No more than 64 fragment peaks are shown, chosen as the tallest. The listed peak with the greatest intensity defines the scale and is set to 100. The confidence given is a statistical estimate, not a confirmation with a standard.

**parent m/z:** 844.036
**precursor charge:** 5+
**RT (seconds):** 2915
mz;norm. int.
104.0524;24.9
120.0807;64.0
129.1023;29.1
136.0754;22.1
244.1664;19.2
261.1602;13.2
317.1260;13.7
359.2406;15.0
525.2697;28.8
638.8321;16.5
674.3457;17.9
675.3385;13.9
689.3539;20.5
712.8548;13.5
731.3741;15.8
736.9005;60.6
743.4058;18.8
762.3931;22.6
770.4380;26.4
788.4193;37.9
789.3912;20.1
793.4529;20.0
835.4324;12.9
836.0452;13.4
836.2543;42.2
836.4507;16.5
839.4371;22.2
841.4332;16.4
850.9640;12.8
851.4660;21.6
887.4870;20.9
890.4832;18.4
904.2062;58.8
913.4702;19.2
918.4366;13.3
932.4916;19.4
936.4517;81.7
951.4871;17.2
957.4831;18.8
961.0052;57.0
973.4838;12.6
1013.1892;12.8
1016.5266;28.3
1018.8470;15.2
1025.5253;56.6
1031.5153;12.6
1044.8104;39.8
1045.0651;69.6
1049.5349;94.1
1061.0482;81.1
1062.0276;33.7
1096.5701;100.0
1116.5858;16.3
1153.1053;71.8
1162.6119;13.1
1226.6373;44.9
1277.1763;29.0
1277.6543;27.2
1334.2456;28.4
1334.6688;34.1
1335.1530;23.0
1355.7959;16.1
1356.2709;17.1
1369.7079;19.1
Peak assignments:
- y21^2, 1096.5701
- b9, 1049.5349
- b8, 936.4517
- y20^2, 1061.0482
- y22^2, 1153.1053
- Imm-F, 120.0807
- y14^2, 736.9005
- y18^2, 961.0052
- y19^2, 1025.5253
- y23^2, 1226.6373
- y24^2, 1277.1763
- b9^2, 525.2697
- y9, 1016.5266
- Imm-M, 104.0524
- Imm-Y, 136.0754
- y16^2+i, 851.4660
- y8, 887.4870
- b7, 789.3912
- y15^2, 793.4529
- y17^2, 932.4916
- y26^3, 913.4702
- y26^2, 1369.7079
- b13^2, 674.3457
- b12^2, 638.8321
- y21^3, 731.3741
- y30^3, 1018.8470
- y3, 359.2406
- internal MAN, 317.1260
- b8-H2O, 918.4366
- internal FL, 261.1602
- b10, 1162.6119
- y16^2, 850.9640
- b9-H2O, 1031.5153
Proposed peptides:
  LMEKADTFLIGGAMANTFLAAEGYDLGASKIEGDKLDLAR	very strong
Modified residues: none; Chemical formula: C186H299N47O60S2; Theoretical neutral mass: 4215.1232 Da; Share of listed intensity explained: 60%; Cleavages seen: 21 of 39; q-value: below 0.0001; Residues whose order the peaks leave open: L1-T7, A15-N16, G27-I31, G33-D37, L38-R40

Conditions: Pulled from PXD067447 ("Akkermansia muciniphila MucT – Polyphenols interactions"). Species: Akkermansia muciniphila ATCC BAA-835. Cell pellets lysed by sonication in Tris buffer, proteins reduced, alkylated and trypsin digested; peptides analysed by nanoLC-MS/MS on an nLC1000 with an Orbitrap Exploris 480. Sample conditions: strain: MucT (ATCC BAA-835); material: cells; medium: basal medium; treatment: vehicle control; time: 21 h. Protease used: trypsin. Peptides were fragmented with HCD and the spectra were recorded on Orbitrap Exploris 480.